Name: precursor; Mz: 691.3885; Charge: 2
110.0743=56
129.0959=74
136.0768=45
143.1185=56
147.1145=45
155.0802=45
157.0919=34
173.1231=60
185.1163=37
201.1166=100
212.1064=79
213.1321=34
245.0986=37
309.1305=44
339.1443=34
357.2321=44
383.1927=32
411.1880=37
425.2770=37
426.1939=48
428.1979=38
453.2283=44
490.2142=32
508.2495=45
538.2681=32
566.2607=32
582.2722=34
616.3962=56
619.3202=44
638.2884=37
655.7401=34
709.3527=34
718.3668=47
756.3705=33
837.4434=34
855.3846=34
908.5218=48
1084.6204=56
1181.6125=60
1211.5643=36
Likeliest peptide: SLPPNVQTVGELK (90%)
Formula: C61H104N16O20
Monoisotopic mass: 1380.7613 Da
Precursor mass error: +0.8 ppm
Matched intensity: 8%
Cleavages seen: 3 of 12
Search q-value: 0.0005
Protein: Sigma-54 factor interaction domain-containing protein (cgR_1140, A0AB72V9U5)
Location: 2-14
Protein's organism: Corynebacterium glutamicum
Order taken from the database: S1-P3, P4-T8, V9-L12
Assigned peaks:
110.0743=56 = n/a
129.0959=74 = n/a
136.0768=45 = n/a
143.1185=56 = n/a
147.1145=45 = y1
155.0802=45 = n/a
157.0919=34 = n/a
173.1231=60 = n/a
185.1163=37 = n/a
201.1166=100 = n/a
212.1064=79 = n/a
213.1321=34 = n/a
245.0986=37 = n/a
309.1305=44 = n/a
339.1443=34 = n/a
357.2321=44 = n/a
383.1927=32 = n/a
411.1880=37 = n/a
425.2770=37 = n/a
426.1939=48 = n/a
428.1979=38 = n/a
453.2283=44 = n/a
490.2142=32 = n/a
508.2495=45 = n/a
538.2681=32 = n/a
566.2607=32 = n/a
582.2722=34 = n/a
616.3962=56 = n/a
619.3202=44 = n/a
638.2884=37 = n/a
655.7401=34 = n/a
709.3527=34 = n/a
718.3668=47 = n/a
756.3705=33 = n/a
837.4434=34 = b8
855.3846=34 = n/a
908.5218=48 = n/a
1084.6204=56 = y10
1181.6125=60 = n/a
1211.5643=36 = n/a

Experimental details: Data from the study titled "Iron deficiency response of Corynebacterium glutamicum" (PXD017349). This one is from Corynebacterium glutamicum ATCC 13032. The sample: strain: ATCC 13032; genotype: wild type; material: cells; medium: glucose minimal medium; time: late exponential phase; treatment: regular iron; dose: 36 µM iron. The proteins underwent trypsin digestion. MS/MS acquired on TripleTOF 6600.